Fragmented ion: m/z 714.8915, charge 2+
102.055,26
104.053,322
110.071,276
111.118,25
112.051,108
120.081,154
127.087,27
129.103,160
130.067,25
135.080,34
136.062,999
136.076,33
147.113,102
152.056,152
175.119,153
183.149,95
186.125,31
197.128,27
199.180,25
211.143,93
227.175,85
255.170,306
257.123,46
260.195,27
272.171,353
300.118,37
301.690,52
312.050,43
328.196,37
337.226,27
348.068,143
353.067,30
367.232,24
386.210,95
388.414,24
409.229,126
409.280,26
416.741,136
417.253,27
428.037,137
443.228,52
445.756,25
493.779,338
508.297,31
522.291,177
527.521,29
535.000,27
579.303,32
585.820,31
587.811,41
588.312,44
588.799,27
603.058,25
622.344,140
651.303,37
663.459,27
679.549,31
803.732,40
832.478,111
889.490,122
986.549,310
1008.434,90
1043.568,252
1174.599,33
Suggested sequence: (+27.99)-LLMGPGPINVHPR (confidence 0.90)
Modifications: formylation on the N-terminus; Explained intensity: 55%; Bond coverage: 10 of 12; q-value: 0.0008; Residues the ladder does not order: L1-L2, P7-I8
Explained peaks: 104.053 [imm(M)], 110.071 [imm(H)], 175.119 [y1], 183.149 [PI-CO internal], 211.143 [PI internal], 227.175 [a2], 255.170 [b2], 272.171 [y2], 386.210 [b3], 409.229 [y3], 416.741 [y7++], 443.228 [b4], 493.779 [y9++], 508.297 [y4], 522.291 [y10++], 579.303 [b11++], 587.811 [y11++], 588.312 [y11++ M+1], 622.344 [y5], 832.478 [y7], 889.490 [y8], 986.549 [y9], 1043.568 [y10], 1174.599 [y11]

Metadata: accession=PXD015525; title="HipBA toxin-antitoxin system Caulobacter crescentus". This one is from Caulobacter vibrioides NA1000. The study examines three hipBA toxin-antitoxin modules in Caulobacter crescentus and their role in antibiotic persistence and phosphorylation of aminoacyl-tRNA synthetases. These runs are an initial phosphoproteome of unstressed wild-type NA1000 in exponential growth, analysed as strong cation exchange fractions enriched for phosphopeptides. Recorded for this sample: strain: NA1000; material: cells; genotype: wild type; time: exponential phase; medium: PYE; extract: SCX fraction, IMAC phosphopeptide enrichment. Enzyme: trypsin. The mass spectrometer used was Q Exactive, with HCD as the fragmentation method.